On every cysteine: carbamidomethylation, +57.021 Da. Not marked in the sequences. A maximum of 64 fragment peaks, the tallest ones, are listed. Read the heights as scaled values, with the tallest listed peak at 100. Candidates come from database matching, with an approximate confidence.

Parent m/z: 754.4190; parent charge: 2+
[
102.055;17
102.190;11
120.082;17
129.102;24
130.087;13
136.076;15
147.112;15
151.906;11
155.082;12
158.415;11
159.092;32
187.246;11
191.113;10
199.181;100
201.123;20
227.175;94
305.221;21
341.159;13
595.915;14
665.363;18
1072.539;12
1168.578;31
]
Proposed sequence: LLLPGWYGFGSAVK
Certainty: 0.90
PTMs: none
Molecular formula: C75H110N16O17
Cleavages seen: 4 of 13
From protein: Phosphoenolpyruvate carboxylase (ppc, Q0K7M4)
Precursor neutral mass: 1506.823 Da
Residues whose order the peaks leave open: P4-Y7, G8-V13
Assignments:
147.11: y1
665.36: y7
1168.58: y11
227.18: b2
129.10: y1-H2O
130.09: y1-NH3
199.18: a2
155.08: int PG
341.16: int PGW
120.08: imm(F)
136.08: imm(Y)
159.09: imm(W)

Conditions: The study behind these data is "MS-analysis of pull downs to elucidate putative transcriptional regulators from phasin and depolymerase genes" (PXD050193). Taxon: Cupriavidus necator H16. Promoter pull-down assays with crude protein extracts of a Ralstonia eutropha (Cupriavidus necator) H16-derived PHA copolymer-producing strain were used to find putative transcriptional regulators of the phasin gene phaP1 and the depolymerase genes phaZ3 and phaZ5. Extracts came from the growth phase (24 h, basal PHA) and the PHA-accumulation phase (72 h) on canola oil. Experimental condition: strain: Re2058/pCB113 (derived from H16); material: promoter pull-down eluate from crude protein extract; medium: mineral salts medium with canola oil and urea; treatment: promoter DNA pull-down. The peptides result from digestion with trypsin. The spectra were recorded on Q Exactive HF. Where isotope peaks gave a fragment's charge, it was converted to its singly charged m/z.